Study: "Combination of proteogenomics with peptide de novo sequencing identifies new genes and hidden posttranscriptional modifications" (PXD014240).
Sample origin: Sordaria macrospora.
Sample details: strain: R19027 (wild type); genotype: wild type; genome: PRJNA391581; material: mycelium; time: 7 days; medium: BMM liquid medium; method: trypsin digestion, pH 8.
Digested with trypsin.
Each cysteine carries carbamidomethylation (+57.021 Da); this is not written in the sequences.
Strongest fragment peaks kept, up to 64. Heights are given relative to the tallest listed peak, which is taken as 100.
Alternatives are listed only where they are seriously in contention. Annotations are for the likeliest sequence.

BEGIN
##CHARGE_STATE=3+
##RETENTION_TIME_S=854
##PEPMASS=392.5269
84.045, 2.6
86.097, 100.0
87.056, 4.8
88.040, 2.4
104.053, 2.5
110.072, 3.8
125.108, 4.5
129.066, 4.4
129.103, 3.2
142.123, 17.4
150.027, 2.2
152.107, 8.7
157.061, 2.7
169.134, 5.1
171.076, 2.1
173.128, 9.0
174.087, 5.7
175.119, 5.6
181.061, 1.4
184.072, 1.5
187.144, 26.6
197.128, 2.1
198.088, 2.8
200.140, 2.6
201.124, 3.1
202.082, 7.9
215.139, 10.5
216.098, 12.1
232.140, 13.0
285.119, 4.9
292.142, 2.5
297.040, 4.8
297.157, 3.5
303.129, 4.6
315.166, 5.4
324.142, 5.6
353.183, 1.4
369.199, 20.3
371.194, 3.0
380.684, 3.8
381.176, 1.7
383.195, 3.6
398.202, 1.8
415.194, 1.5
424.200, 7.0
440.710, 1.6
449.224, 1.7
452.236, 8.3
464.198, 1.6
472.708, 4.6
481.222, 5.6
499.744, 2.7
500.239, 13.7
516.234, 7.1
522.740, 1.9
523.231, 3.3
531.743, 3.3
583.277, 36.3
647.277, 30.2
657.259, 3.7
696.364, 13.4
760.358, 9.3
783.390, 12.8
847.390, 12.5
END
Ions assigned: 175.12 -> y1 +R, 232.14 -> y2 +G, 369.20 -> y3 +H, 500.24 -> y4 +M, 647.28 -> y5 +M(+15.99), 324.14 -> y5^2, 760.36 -> y6 +L, 380.68 -> y6^2, 847.39 -> y7 +S, 424.20 -> y7^2, 481.22 -> y8^2 +N, 531.74 -> y9^2 +T, 215.14 -> b2 +LT, 583.28 -> y5-CH4SO, 292.14 -> y5-CH4SO^2, 696.36 -> y6-CH4SO, 783.39 -> y7-CH4SO, 415.19 -> y7-H2O^2, 449.22 -> y8-CH4SO^2, 472.71 -> y8-NH3^2, 499.74 -> y9-CH4SO^2, 522.74 -> y9-H2O^2, 523.23 -> y9-NH3^2, 197.13 -> b2-H2O, 398.20 -> b4-H2O, 187.14 -> a2, 371.19 -> parent-CH4SO^3, 173.13 -> internal SL-CO, 174.09 -> internal NS-CO, 184.07 -> internal NS-H2O, 198.09 -> internal TN-H2O, 201.12 -> internal SL, 202.08 -> internal NS, 216.10 -> internal TN, 285.12 -> internal TNS-H2O, 297.16 -> internal NSL-H2O, 303.13 -> internal TNS, 315.17 -> internal NSL, 86.10 -> L/I immonium, 87.06 -> N immonium, 104.05 -> M immonium, 110.07 -> H immonium
ID: LTNSLM(+15.99)MHGR, 55% / LTNSLMM(+15.99)HGR, 45%
Positional isomers that this scan does not fully resolve.
Taxon: Sordaria macrospora